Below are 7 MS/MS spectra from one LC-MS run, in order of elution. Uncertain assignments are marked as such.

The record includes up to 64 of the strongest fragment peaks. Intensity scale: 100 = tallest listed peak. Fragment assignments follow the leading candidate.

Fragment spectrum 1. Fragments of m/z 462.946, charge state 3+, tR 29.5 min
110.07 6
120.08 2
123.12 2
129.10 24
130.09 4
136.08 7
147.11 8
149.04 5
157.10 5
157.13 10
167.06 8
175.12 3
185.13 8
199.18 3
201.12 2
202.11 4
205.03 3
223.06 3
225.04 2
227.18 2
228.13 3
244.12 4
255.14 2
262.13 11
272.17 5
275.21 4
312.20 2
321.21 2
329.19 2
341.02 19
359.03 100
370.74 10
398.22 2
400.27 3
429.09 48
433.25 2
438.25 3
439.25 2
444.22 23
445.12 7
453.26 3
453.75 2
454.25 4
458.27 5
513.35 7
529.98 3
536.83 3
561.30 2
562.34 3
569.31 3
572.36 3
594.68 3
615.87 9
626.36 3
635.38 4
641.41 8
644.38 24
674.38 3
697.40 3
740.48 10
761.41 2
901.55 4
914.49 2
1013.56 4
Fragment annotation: y1+ 147.11; y2+ 275.21; y9++ 536.83; y10++ 572.36; y11++ 615.87; y12++ 644.38; b2+ 157.10; b10+ 1013.56; y1-NH3+ 130.09; y12-H2O++ 635.38; b9-NH3++ 433.25; a2+ 129.10
Suggested sequence: VGSAALRVQMVKK
Confidence in the match: near certain, 99%

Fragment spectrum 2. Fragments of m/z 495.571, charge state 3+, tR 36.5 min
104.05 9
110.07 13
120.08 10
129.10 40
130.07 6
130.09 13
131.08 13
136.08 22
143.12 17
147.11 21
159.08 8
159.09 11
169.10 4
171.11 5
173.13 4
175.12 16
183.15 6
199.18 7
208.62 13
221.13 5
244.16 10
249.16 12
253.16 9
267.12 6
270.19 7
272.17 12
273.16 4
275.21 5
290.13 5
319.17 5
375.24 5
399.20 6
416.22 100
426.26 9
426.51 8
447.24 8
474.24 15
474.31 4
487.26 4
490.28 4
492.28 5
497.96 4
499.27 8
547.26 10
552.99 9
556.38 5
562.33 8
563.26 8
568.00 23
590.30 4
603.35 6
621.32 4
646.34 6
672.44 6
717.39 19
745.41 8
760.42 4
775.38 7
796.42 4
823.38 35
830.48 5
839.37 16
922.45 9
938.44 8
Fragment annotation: y1+ 175.12; y3+ 319.17; y4+ 416.22; y4++ 208.62; y5+ 563.26; b2+ 270.19; b4+ 490.28; b5+ 621.32; b7+ 823.38; b8+ 922.45; y4-NH3+ 399.20; y5-CH4SO+ 499.27; b2-NH3+ 253.16; precursor-CH4SO+++ 474.24; imm. M 104.05; imm. Y 136.08
Suggested sequence: LRYGMSDVM[+15.9949]PSGR
Confidence in the match: likely, 75%
Competing matches: LRYGM[+15.9949]SDVMPSGR, long shot, 20%
The peaks do not settle the modification site.
Probably co-isolated: SAINEVVTR/2 at m/z 494.77, with b2+ 159.08; y3+ 375.24; y4+ 474.31; y5+ 603.35; y6+ 717.39; y7+ 830.48

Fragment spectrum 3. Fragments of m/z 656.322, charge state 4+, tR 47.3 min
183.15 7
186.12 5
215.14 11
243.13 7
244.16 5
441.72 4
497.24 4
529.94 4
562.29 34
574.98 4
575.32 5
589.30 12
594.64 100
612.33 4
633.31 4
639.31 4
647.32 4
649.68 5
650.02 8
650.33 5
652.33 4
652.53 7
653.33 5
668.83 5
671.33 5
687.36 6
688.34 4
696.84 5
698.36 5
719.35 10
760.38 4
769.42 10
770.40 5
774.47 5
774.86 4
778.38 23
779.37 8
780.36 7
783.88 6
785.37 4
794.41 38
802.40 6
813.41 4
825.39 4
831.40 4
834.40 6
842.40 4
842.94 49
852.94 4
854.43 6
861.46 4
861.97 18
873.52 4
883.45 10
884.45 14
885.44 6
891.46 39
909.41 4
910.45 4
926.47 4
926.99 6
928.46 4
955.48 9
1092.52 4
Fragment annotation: y11++ 633.31; y12++ 668.83; y13++ 719.35; y14++ 783.88; y15++ 834.40; b6+ 769.42; b7+ 884.45; b8+ 955.48; y13-CH4SO++ 687.36; y14-H2O++ 774.86; y15-CH4SO++ 802.40; y15-H2O++ 825.39
Suggested sequence: LQRELEDATETADAM[+15.9949]NREVSSLK
Confidence in the match: very likely, 90%

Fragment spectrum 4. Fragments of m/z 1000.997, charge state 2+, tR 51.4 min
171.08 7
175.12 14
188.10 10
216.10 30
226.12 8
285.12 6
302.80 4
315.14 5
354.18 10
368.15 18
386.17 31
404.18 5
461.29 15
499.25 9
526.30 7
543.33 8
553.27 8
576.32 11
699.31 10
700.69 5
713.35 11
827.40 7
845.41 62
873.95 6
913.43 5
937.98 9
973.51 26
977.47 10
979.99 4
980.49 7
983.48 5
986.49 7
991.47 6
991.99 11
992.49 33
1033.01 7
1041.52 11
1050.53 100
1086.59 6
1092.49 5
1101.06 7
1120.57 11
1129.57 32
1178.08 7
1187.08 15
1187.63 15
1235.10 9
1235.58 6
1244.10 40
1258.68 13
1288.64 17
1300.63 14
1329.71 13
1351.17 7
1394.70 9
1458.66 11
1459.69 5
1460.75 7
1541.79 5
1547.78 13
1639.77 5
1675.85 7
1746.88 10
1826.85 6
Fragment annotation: y1+ 175.12; y5+ 543.33; y12+ 1288.64; b2+ 315.14; b6+ 713.35; b13+ 1458.66; b17+ 1826.85; y5-NH3+ 526.30; y15-NH3+ 1541.79; b9-H2O+ 977.47; precursor-H2O++ 991.99; precursor-NH3++ 992.49
Suggested sequence: WQQGGRPQGFQGMPSALR
Confidence in the match: toss-up, 60%
Competing matches: something unlisted, toss-up, 40%

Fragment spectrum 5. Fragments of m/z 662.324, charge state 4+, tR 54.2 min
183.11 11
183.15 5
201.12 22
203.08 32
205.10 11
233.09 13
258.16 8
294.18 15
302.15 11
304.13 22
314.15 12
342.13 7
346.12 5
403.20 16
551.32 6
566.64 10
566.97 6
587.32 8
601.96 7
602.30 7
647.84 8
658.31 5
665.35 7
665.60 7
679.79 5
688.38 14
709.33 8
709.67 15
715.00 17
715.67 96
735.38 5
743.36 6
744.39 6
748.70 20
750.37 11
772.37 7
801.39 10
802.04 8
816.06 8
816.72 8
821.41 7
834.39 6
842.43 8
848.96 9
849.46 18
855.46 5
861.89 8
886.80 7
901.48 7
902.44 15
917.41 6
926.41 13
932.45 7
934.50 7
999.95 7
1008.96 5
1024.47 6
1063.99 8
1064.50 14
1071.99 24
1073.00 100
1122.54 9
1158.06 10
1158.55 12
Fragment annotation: y2+ 294.18; y4+ 551.32; y5+ 688.38; y7+ 901.48; y15++ 902.44; y15+++ 601.96; y17++ 1024.47; y18++ 1073.00; y18+++ 715.67; y19++ 1122.54; y19+++ 748.70; y20++ 1158.06; y20+++ 772.37; y21+++ 816.06; b2+ 201.12; b4+ 403.20; y18-H2O++ 1063.99; y18-NH3++ 1064.50; b2-H2O+ 183.11; b3-H2O+ 314.15; int. MA 203.08; int. TM-CO 205.10; int. TM 233.09; int. MAV 302.15; int. TMA 304.13; int. PED 342.13
Suggested sequence: VTMAVPEDLREACSNENVHKEFK
Confidence in the match: very likely, 90%

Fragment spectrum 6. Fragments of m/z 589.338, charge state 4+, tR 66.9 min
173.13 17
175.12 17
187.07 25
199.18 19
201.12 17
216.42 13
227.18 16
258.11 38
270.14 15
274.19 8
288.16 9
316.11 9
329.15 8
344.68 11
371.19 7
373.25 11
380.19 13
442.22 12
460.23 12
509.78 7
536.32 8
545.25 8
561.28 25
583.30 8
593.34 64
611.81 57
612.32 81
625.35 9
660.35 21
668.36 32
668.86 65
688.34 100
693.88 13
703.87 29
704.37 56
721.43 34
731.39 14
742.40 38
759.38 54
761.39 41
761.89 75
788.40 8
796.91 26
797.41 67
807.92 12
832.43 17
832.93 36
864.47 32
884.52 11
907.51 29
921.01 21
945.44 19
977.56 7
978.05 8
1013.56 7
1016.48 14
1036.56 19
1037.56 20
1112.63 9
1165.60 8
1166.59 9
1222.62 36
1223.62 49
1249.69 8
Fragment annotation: y7+ 884.52; y8+ 1013.56; y9+ 1112.63; y10+ 1249.69; y10++ 625.35; y11++ 693.88; y12++ 742.40; y13++ 807.92; y14++ 864.47; y15++ 921.01; y16++ 977.56; b2+ 201.12; b3+ 288.16; b3-H2O+ 270.14; a2+ 173.13
Suggested sequence: LSSLIILMPHHVEPLERLEK
Confidence in the match: very likely, 90%
Probably co-isolated: RMATEVAADALGEEWKGYVVR/4 at m/z 588.55, with y1+ 175.12; y2+ 274.19; b4+ 460.23; y4+ 536.32; y5+ 593.34; b6+ 688.34; y6+ 721.43; b7+ 759.38; y7+ 907.51; b9+ 945.44; b10+ 1016.48; y8+ 1036.56; y9+ 1165.60; y10+ 1222.62

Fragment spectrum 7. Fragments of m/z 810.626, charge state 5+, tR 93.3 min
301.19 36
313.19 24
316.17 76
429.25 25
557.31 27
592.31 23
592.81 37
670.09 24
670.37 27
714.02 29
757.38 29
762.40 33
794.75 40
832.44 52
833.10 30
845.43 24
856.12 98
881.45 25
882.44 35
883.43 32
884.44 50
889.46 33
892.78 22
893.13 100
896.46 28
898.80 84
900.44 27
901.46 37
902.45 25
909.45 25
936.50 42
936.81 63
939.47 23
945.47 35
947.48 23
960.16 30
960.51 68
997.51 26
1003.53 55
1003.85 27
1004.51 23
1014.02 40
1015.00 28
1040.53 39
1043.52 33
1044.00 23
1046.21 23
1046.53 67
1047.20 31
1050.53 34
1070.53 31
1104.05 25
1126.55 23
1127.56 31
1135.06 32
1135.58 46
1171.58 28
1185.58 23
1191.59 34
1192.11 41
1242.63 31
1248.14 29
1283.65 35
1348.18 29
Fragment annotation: y13++ 762.40; y16++ 945.47; y17++ 1014.02; y18++ 1070.53; y18+++ 714.02; y19++ 1135.06; y20++ 1191.59; y20+++ 794.75; y21++ 1248.14; y21+++ 832.44; y22++ 1283.65; y22+++ 856.12; y23+++ 898.80; y24+++ 936.50; y25+++ 960.16; y27+++ 1046.21; b3+ 316.17; b4+ 429.25; b5+ 557.31; b11+ 1171.58; b12+ 1242.63; y19-NH3++ 1126.55; int. AIQ 313.19
Suggested sequence: MALIQLGSVEEAIQALIELHNHDLGENHHLRVSFSK
Confidence in the match: very likely, 90%

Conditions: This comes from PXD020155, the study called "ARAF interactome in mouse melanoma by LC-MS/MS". Biological source: Mus musculus. Experimental condition: strain: NRAS-mutated mouse melanoma cells; material: cultured melanoma cells; medium: HAM F-12 with 10% fetal bovine serum; extract: anti-ARAF immunoprecipitation, on-bead tryptic digest. Enzymatic digestion was performed using trypsin. Mass spectrometer Q Exactive HF-X, fragmentation HCD.